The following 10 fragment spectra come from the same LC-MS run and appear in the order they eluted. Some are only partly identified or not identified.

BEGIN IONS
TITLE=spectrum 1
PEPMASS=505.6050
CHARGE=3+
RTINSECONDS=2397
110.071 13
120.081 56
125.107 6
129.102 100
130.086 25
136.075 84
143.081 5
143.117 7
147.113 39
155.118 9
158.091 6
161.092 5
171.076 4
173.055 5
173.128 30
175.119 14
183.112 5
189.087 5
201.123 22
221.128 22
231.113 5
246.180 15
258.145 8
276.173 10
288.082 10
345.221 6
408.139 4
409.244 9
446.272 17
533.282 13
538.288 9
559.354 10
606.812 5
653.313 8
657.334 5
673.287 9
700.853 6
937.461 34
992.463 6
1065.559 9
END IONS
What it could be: {"LSTFKGNLDEYVK as its M+1 isotope": "99%"}
PTMs: none
Monoisotopic mass: 1512.7824 Da
Bonds covered: 10 of 12
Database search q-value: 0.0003
Residues whose order the peaks leave open: G6-L8
Assignments: 120.081: immonium F, 129.102: y1-H2O, 130.086: y1-NH3, 136.075: immonium Y, 147.113: y1, 161.092: internal ST-CO, 171.076: internal ST-H2O, 173.128: a2, 183.112: b2-H2O, 189.087: internal ST, 201.123: b2, 246.180: y2, 276.173: internal FK, 408.139: internal DEY, 409.244: y3, 533.282: y9²⁺, 538.288: y4, 606.812: y10²⁺, 653.313: y5, 657.334: y11²⁺, 700.853: y12²⁺, 937.461: y8, 1065.559: y9

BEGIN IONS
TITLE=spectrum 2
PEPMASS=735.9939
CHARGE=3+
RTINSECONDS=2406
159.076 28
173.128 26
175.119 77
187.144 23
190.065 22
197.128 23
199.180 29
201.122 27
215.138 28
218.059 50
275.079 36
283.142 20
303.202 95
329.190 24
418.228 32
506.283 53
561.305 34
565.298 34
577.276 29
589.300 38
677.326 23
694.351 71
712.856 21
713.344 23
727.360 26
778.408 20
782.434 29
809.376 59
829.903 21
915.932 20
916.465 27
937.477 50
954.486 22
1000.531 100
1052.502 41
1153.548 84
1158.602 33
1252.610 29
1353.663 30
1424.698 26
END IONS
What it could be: {"C[Carbamidomethyl]GGTD[Carbamidomethyl]SFATVTDKDGSEVFR": "75%", "[Carbamidomethyl]-C[Carbamidomethyl]GGTDSFATVTDKDGSEVFR": "15%"}
Assignments (first sequence): 159.076: internal GT, 173.128: internal TV-CO, 175.119: y1, 190.065: a2, 201.122: internal TV, 218.059: b2, 275.079: b3, 577.276: y10²⁺, 677.326: y12²⁺, 694.351: y6, 712.856: y13²⁺, 809.376: y7, 829.903: y15²⁺, 915.932: y16²⁺, 937.477: y8, 1052.502: y9, 1153.548: y10, 1252.610: y11, 1353.663: y12, 1424.698: y13

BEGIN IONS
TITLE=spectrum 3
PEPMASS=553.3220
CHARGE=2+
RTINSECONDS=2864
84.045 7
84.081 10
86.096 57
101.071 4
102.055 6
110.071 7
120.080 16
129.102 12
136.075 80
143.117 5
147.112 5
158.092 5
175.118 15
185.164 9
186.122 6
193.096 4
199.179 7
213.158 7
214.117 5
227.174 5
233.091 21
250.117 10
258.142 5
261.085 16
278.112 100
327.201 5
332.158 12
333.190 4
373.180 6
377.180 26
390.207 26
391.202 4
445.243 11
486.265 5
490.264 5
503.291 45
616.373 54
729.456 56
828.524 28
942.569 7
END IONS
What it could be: {"YNVLIIGGTR": "99%"}
PTMs: none
Monoisotopic mass: 1104.6291 Da
Bonds covered: 7 of 9
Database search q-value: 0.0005
Residues whose order the peaks leave open: G7-T9
Assignments: 86.096: immonium L/I, 136.075: immonium Y, 158.092: y1-NH3, 175.118: y1, 185.164: internal VL-CO, 186.122: internal NV-CO, 199.179: internal LI-CO, 213.158: internal VL, 214.117: internal NV, 227.174: internal LI, 250.117: a2, 261.085: b2-NH3, 278.112: b2, 327.201: internal NVL, 373.180: y4-NH3, 377.180: b3, 390.207: y4, 486.265: y5-NH3, 490.264: b4, 503.291: y5, 616.373: y6, 729.456: y7, 828.524: y8, 942.569: y9

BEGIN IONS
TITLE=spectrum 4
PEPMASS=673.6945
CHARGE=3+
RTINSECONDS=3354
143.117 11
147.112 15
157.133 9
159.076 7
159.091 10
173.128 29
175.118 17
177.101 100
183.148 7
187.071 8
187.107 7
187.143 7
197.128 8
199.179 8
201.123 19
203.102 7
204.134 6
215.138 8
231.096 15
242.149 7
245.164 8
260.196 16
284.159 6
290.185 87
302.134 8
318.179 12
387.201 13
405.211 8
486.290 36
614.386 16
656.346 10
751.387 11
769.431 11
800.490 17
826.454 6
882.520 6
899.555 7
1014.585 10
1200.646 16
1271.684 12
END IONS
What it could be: {"[Carbamidomethyl]-FLSITEAGEDVSVKPEIK": "70%", "anything else": "30%"}
Assignments: 147.112: y1, 159.076: internal GE-CO, 173.128: internal LS-CO, 177.101: a1, 187.071: internal GE, 187.107: internal VS, 187.143: internal IT-CO, 197.128: internal IT-H2O, 201.123: internal LS, 203.102: internal TE-CO, 215.138: internal IT, 231.096: internal TE, 260.196: y2, 290.185: a2, 302.134: internal TEA, 318.179: b2, 387.201: b3-H2O, 405.211: b3, 486.290: y4, 614.386: y5, 751.387: y14²⁺, 800.490: y7, 882.520: y8-NH3, 899.555: y8, 1014.585: y9, 1200.646: y11, 1271.684: y12

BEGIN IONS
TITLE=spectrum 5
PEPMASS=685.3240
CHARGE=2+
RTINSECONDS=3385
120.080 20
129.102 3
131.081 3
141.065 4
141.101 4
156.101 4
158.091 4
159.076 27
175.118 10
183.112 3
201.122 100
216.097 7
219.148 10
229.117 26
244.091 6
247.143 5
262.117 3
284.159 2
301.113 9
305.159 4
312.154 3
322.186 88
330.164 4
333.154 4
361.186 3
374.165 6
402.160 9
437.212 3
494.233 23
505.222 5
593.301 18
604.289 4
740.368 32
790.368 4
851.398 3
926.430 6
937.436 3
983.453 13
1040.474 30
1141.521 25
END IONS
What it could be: {"DITGGE[Carbamidomethyl]FVGDFR": "90%"}
PTMs: carbamidomethylation on E6
Monoisotopic mass: 1368.6310 Da
Bonds covered: 10 of 11
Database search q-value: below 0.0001
Residues whose order the peaks leave open: D1-I2
Assignments: 120.080: immonium F, 131.081: internal TG-CO, 141.065: internal TG-H2O, 158.091: y1-NH3, 159.076: internal TG, 175.118: y1, 201.122: a2, 216.097: internal TGG, 219.148: internal FV-CO, 229.117: b2, 244.091: internal GE[Carbamidomethyl], 247.143: internal FV, 301.113: internal GGE[Carbamidomethyl], 305.159: y2-NH3, 312.154: b3-H2O, 322.186: y2, 330.164: b3, 402.160: internal TGGE[Carbamidomethyl], 437.212: y3, 494.233: y4, 593.301: y5, 740.368: y6, 926.430: y7, 983.453: y8, 1040.474: y9, 1141.521: y10

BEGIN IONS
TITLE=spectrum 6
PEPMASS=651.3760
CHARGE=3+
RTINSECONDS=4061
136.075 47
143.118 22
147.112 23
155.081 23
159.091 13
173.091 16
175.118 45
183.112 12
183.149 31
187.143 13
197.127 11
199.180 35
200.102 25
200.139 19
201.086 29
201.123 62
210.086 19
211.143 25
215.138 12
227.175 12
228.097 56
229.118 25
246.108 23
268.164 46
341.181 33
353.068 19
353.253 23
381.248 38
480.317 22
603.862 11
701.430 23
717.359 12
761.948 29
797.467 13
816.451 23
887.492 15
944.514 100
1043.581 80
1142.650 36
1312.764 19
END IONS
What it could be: {"[Carbamidomethyl]-STLAPLGLVVGADELVGKR": "65%", "anything else": "35%"}
Assignments: 175.118: y1, 183.149: internal PL-CO, 187.143: internal TL-CO, 197.127: internal TL-H2O, 211.143: internal PL, 215.138: internal TL, 228.097: b2-H2O, 246.108: b2, 268.164: internal PLG, 341.181: b3-H2O, 381.248: internal PLGL, 480.317: internal PLGLV, 701.430: y6, 761.948: y15²⁺, 797.467: y16²⁺, 816.451: y7, 887.492: y8, 944.514: y9, 1043.581: y10, 1142.650: y11, 1312.764: y13

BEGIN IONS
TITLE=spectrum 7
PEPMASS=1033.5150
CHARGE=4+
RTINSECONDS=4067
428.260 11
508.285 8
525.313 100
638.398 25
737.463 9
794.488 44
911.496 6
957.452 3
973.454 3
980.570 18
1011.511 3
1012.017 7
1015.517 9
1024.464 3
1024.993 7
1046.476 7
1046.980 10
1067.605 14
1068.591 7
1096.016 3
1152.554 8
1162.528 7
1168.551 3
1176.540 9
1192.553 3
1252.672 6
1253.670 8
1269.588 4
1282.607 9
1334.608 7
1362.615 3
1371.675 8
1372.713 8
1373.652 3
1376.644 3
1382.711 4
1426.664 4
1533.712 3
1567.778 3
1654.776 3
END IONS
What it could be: {"[Carbamidomethyl]-IVGPLATGETC[Carbamidomethyl]HVVIDHEGNFPYWEGQSWGVIPPGVR": "10%", "IVGPLATGETC[Carbamidomethyl]H[Carbamidomethyl]VVIDHEGNFPYWEGQSWGVIPPGVR": "10%", "IVGPLATGETC[Carbamidomethyl]HVVIDH[Carbamidomethyl]EGNFPYWEGQSWGVIPPGVR": "5%", "anything else": "75%"}
Assignments (first sequence): 428.260: y4, 508.285: y5-NH3, 525.313: y5, 638.398: y6, 737.463: y7, 794.488: y8, 980.570: y9, 1067.605: y10, 1152.554: b21²⁺, 1192.553: b22-NH3²⁺, 1252.672: y12, 1253.670: y12+i, 1282.607: b23²⁺, 1567.778: y14

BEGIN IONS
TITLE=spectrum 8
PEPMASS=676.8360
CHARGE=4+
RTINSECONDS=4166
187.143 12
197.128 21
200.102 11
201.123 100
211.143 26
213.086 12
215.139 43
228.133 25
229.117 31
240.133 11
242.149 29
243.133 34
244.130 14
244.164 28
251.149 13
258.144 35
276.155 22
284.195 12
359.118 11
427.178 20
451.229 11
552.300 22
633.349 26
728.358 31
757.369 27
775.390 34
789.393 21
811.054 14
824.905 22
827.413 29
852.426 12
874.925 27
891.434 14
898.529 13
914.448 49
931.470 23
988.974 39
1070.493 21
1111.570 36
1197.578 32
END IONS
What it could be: {"VGVQDDIDLTAEHLKELC[Carbamidomethyl]DLYEK as its M+1 isotope": "90%"}
PTMs: carbamidomethylation on C18
Monoisotopic mass: 2702.3109 Da
Bonds covered: 6 of 22
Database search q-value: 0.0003
Residues whose order the peaks leave open: V1-I7, T10-L14, K15-D19, L20-Y21, E22-K23
Assignments: 258.144: y2-H2O, 276.155: y2, 552.300: y4, 874.925: y14²⁺, 931.470: y15²⁺, 988.974: y16²⁺, 1197.578: y9

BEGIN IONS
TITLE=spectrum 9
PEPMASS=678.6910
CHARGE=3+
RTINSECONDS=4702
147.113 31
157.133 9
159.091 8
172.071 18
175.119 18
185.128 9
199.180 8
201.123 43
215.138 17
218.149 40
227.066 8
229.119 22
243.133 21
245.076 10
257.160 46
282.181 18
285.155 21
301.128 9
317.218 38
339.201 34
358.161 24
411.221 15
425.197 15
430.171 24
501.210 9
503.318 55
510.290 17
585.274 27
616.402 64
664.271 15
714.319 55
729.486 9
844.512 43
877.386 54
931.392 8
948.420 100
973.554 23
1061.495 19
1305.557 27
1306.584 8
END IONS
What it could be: {"[Carbamidomethyl]-NLYHEYALEDILSVVAK": "90%"}
PTMs: carbamidomethylation on the N-terminus
Monoisotopic mass: 2033.0470 Da
Bonds covered: 14 of 16
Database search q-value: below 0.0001
Residues whose order the peaks leave open: Y3-H4, S13-V14
Assignments: 147.113: y1, 157.133: internal AL-CO, 172.071: b1, 185.128: internal AL, 201.123: y2-NH3, 215.138: internal LE-CO, 218.149: y2, 227.066: internal ED-H2O, 229.119: internal DI, 243.133: internal LE, 245.076: internal ED, 257.160: a2, 285.155: b2, 301.128: internal YH, 317.218: y3, 358.161: internal LED, 430.171: internal YHE, 501.210: internal HEYA, 503.318: y5, 585.274: b4, 616.402: y6, 714.319: b5, 729.486: y7, 844.512: y8, 877.386: b6, 931.392: b7-NH3, 948.420: b7, 973.554: y9, 1061.495: b8

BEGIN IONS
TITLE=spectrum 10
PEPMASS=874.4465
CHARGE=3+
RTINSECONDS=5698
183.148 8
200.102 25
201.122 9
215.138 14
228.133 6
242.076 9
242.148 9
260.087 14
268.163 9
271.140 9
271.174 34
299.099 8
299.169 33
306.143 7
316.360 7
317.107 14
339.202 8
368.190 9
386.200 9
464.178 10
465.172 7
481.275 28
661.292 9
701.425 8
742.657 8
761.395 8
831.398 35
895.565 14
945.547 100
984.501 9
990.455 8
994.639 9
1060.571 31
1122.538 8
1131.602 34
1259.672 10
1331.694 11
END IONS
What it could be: {"[Carbamidomethyl]-DSGFLTDTLGGAVAQADPFTAQLLR": "35%", "D[Carbamidomethyl]SGFLTDTLGGAVAQADPFTAQLLR": "5%", "anything else": "60%"}
Assignments (first sequence): 200.102: internal AQ, 215.138: internal LT, 228.133: internal LGG, 242.076: b2-H2O, 242.148: internal QL, 260.087: b2, 271.140: internal AQA, 271.174: y2-NH3, 299.099: b3-H2O, 299.169: internal VAQ, 317.107: b3, 464.178: b4, 701.425: y6, 945.547: y8, 1060.571: y9, 1131.602: y10, 1259.672: y11

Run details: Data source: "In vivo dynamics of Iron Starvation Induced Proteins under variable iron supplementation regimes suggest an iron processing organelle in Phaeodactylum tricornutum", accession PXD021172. Species: Phaeodactylum tricornutum. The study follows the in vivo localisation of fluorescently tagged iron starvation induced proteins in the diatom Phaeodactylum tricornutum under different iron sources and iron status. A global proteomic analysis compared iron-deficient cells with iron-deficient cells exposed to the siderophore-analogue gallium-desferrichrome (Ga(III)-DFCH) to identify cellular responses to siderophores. Protease for the digest: trypsin. Measured on Q Exactive Plus.